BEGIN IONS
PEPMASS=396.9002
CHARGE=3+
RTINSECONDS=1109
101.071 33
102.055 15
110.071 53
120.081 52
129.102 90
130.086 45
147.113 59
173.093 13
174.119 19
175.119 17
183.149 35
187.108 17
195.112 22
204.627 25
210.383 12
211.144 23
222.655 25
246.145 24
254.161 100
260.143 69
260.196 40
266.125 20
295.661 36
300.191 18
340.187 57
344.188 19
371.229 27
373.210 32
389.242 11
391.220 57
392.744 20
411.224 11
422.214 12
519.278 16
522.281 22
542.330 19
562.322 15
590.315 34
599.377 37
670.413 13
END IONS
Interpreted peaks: 147.113: y1 +K; 260.196: y2 +I; 389.242: y3 +E; 599.377: y5 +PI; 300.191: y5++; 670.413: y6 +A; 254.161: b2 +RP; 391.220: b3 +H; 519.278: b4 +Q; 260.143: b4++; 590.315: b5 +A; 295.661: b5++; 344.188: b6++ +P; 129.102: y1-H2O; 130.086: y1-NH3; 371.229: y3-H2O; 373.210: b3-H2O; 187.108: b3-H2O++; 562.322: a5; 183.149: internal PI-CO; 211.144: internal PI; 266.125: internal HQ; 340.187: internal PIE; 411.224: internal APIE; 101.071: immonium Q; 102.055: immonium E; 110.071: immonium H
Peptide call: RPHQAPIEIK (99%)
Modifications: none
Calculated mass: 1187.6775 Da
Error: +1.1 ppm
Bonds covered: 8 of 9
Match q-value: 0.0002
Observed mass: 1187.679 Da
Residues whose order the peaks leave open: R1-P2

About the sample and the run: Peptides were produced with trypsin as the protease. Measurements were performed with Q Exactive HF as the instrument.